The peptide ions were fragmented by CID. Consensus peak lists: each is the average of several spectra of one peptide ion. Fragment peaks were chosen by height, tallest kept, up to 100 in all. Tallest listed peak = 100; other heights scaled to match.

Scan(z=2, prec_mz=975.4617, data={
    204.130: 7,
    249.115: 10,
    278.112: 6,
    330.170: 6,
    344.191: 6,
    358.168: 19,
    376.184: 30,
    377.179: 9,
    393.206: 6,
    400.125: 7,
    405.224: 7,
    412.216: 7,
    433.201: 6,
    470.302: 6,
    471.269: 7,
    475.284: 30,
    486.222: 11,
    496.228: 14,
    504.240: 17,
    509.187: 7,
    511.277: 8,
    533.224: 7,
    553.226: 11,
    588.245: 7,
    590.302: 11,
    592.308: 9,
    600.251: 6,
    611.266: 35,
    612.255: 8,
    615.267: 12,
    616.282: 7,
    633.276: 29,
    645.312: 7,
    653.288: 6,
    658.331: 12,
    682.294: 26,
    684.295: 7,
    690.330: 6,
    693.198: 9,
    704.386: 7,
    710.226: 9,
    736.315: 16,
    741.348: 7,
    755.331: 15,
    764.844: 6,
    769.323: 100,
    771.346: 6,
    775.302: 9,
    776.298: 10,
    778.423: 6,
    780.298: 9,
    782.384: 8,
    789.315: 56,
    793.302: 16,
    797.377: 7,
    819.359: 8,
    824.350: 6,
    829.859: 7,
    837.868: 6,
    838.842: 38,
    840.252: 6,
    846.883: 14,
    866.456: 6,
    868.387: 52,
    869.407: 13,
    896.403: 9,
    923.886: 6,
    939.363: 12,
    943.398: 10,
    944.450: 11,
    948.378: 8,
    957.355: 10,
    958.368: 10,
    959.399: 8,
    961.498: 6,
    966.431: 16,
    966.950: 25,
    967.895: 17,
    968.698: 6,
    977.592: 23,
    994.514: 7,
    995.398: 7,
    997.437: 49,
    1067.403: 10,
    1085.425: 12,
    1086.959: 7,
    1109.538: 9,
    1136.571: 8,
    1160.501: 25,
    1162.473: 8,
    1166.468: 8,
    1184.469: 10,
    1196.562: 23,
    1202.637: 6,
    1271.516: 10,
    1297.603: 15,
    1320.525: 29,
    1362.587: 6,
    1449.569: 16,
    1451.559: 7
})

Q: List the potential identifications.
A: GTVFM[Oxidation]TTSN[Deamidated]GAYIDIQSK
How sure: almost certain, 99%

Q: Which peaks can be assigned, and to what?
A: 475.284 -> y4, 966.950 -> precursor-17^2, 1196.562 -> y11, 966.431 -> precursor-18^2, 736.315 -> b7-18, 1297.603 -> y12, 846.883 -> y15^2, 939.363 -> b9-17, 590.302 -> y5, 1067.403 -> b11-17, 1109.538 -> y10, 896.403 -> y16^2, 995.398 -> b10-18, 994.514 -> y9, 866.456 -> y7, 690.330 -> b7-64, 344.191 -> y3-18, 837.868 -> y15-18^2, 653.288 -> b6, 764.844 -> y14-17^2

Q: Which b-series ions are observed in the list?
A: b6.

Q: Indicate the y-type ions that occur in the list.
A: y4, y5, y7, y9, y10, y11, y12, y15 and y16.